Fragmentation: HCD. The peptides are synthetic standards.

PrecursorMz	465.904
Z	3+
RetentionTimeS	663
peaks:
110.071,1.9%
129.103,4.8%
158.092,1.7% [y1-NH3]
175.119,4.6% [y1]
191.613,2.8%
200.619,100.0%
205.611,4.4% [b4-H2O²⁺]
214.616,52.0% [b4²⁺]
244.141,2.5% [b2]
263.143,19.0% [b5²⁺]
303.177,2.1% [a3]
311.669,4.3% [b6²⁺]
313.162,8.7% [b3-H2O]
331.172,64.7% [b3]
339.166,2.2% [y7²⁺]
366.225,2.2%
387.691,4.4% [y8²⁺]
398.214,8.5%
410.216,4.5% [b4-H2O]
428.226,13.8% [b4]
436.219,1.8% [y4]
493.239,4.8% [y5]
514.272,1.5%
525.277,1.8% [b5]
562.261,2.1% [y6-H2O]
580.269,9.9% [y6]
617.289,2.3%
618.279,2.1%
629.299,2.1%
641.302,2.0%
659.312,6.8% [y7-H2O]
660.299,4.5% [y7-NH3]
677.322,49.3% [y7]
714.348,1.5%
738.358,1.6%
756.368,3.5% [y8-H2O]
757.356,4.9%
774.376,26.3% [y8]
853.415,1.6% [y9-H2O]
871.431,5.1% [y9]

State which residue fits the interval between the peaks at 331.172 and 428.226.
Taking the difference yields 97.054, in agreement with proline (P), residue mass 97.053.

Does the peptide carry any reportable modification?
No, none to report.

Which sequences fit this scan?
  RSSPPPPPSGSSSR	0.99